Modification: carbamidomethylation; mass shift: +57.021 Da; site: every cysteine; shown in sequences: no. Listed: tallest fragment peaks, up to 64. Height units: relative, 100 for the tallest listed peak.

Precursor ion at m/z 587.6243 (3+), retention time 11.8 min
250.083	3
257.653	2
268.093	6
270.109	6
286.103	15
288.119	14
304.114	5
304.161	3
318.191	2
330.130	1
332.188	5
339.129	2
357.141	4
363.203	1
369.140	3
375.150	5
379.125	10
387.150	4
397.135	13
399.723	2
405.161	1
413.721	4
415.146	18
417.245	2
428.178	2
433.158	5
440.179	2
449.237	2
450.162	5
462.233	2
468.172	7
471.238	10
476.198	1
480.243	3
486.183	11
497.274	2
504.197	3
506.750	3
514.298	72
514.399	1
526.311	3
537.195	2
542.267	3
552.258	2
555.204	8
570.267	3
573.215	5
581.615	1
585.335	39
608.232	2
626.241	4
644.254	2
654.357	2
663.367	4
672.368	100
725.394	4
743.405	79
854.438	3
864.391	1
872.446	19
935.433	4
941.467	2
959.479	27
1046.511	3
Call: RQLQHYADALNTHHG (prob. 0.90)
Mods: none; Chemical formula: C75H113N27O23; Theoretical neutral mass: 1759.8503 Da; Error: +0.5 ppm; Intensity explained: 5%; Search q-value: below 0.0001; Precursor neutral mass: 1759.851 Da
Identified fragments:
b5++ 332.188
b6++ 413.721
b7++ 449.237
b8++ 506.750
b4 526.311
b9++ 542.267
p-H2O+++ 581.615
b5 663.367
y8 864.391
y9 935.433
Probably mixed in: ESSEASAPLER/2 at m/z 588.28, with b3 304.114, y2 304.161, y3 417.245, b4 433.158, y4 514.298, y5 585.335, y6 672.368, y7 743.405, y8 872.446, y9 959.479, y10 1046.511

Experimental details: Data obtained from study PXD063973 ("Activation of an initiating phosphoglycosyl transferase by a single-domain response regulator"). Species sampled: Myxococcus xanthus DK 1622. The sample: strain: DK1622 background; material: cells. Proteolysis was carried out with trypsin. The peptide ions were fragmented by HCD; the mass spectrometer was Orbitrap Exploris 480.